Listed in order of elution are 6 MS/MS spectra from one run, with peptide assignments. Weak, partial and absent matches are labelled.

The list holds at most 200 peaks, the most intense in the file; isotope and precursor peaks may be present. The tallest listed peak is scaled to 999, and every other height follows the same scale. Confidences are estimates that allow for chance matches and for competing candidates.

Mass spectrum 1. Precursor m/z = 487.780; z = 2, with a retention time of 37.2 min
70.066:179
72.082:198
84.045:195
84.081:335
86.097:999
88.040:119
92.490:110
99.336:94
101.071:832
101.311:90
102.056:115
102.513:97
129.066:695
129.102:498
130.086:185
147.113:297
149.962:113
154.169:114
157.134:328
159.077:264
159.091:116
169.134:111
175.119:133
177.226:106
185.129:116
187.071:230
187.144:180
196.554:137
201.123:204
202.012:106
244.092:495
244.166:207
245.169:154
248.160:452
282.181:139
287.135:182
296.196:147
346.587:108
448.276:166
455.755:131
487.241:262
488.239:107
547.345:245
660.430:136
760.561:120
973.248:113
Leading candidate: GADAIVTVTK
Est. probability: 0.99
Molecular formula: C42H75N11O15
Matched intensity: 65%
Backbone bonds with an ion: 7 of 9
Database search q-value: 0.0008
Fragment ions:
72.082	imm V
84.081	imm K-NH3
86.097	imm L/I
88.040	imm D
101.071	a2+
129.066	b2+
129.102	y1-H2O+
130.086	y1-NH3+
147.113	y1+
157.134	int. AI-CO
159.077	int. AD-CO
185.129	int. AI
187.071	int. AD
201.123	int. VT
244.092	b3+
248.160	y2+
448.276	y4+
547.345	y5+
660.430	y6+

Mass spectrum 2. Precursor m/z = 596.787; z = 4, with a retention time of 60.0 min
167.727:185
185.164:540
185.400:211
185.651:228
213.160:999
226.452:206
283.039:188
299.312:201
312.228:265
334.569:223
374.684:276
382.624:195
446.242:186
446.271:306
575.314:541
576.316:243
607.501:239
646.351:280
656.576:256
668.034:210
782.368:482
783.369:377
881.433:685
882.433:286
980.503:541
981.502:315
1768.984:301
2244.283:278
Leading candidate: ATPGSERHEQTGNMELAEALSR
Est. probability: 0.60
Fragment ions:
446.271	y4+
575.314	y5+
576.316	y5+ isotope
646.351	y6+

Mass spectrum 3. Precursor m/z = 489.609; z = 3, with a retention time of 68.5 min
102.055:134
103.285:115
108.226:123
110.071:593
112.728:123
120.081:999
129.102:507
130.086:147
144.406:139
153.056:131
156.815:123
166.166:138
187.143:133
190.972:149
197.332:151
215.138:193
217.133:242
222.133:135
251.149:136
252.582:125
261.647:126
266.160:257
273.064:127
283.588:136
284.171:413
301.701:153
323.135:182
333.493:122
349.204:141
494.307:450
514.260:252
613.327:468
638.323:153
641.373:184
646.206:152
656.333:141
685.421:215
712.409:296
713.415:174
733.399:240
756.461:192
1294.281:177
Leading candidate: QQTLQGVAFPLHK
Est. probability: 0.90
Molecular formula: C67H107N19O18
Matched intensity: 46%
Backbone bonds with an ion: 5 of 12
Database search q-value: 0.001
Fragment ions:
110.071	imm H
120.081	imm F
129.102	y1-H2O+
130.086	y1-NH3+
266.160	y2-H2O+
284.171	y2+
494.307	y4+
638.323	b6-H2O+
641.373	y5+
656.333	b6+
712.409	y6+
713.415	y6+ isotope

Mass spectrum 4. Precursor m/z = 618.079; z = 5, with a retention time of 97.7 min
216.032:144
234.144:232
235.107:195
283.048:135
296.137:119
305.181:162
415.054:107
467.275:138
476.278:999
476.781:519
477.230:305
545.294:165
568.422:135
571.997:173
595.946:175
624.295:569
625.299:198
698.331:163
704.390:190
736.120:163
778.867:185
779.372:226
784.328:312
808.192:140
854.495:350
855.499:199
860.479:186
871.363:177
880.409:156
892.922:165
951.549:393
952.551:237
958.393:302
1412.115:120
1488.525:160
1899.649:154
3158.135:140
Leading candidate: LPMPNLRDELHHSGWNAC(cam)SSC(cam)FGDASK
Est. probability: 0.90
Molecular formula: C130H196N40O42S3
Matched intensity: 26%
Backbone bonds with an ion: 7 of 26
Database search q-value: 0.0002
Fragment ions:
234.144	y2+
305.181	y3+
477.230	y5+
624.295	y6+
625.299	y6+ isotope
784.328	y7+
871.363	y8+
958.393	y9+

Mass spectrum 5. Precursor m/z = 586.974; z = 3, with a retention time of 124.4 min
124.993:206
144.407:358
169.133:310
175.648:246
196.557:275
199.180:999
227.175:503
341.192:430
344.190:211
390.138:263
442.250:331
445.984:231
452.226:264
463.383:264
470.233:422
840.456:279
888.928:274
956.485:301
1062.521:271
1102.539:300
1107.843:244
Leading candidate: IILMDAFDSALVEHGK
Est. probability: 0.90
Molecular formula: C79H127N19O24S
Matched intensity: 42%
Backbone bonds with an ion: 4 of 15
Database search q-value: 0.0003
Fragment ions:
199.180	a2+
227.175	b2+
341.192	y3+
452.226	y4-H2O+
470.233	y4+
840.456	y8+

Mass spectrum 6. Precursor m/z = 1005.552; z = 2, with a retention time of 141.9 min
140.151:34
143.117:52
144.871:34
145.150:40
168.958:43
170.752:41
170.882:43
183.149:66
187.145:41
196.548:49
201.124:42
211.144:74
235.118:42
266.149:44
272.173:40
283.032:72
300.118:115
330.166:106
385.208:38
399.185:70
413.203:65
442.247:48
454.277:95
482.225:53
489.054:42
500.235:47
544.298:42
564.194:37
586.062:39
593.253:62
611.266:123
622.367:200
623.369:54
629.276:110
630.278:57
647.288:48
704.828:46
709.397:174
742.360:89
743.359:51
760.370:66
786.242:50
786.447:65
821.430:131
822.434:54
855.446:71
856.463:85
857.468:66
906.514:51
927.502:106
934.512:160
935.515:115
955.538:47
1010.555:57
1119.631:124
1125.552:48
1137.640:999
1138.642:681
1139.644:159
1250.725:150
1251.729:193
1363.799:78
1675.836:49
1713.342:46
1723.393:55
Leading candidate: ETSLSELLPLAFSPAHLGK
Est. probability: 0.90
Molecular formula: C92H148N22O28
Matched intensity: 66%
Backbone bonds with an ion: 8 of 18
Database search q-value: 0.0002
Fragment ions:
183.149	int. LP-CO
201.124	int. SL
211.144	int. LP
300.118	b3-H2O+
330.166	int. LSE
413.203	b4-H2O+
454.277	y4+
500.235	b5-H2O+
622.367	y6+
623.369	y6+ isotope
629.276	b6-H2O+
630.278	b6-H2O+ isotope
647.288	b6+
709.397	y7+
742.360	b7-H2O+
743.359	b7-H2O+ isotope
760.370	b7+
855.446	b8-H2O+
856.463	y8+
857.468	y8+ isotope
927.502	y9+
1119.631	y11-H2O+
1137.640	y11+
1138.642	y11+ isotope
1139.644	y11+ 2nd isotope
1250.725	y12+
1251.729	y12+ isotope
1363.799	y13+

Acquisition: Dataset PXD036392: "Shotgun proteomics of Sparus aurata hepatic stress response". Species of origin: Sparus aurata. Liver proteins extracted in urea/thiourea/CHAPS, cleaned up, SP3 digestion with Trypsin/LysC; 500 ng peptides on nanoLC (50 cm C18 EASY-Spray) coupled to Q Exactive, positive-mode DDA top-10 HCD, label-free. The sample: material: liver; trial: net handling; time: 45 days. Digest: trypsin. Spectra were acquired on Q Exactive.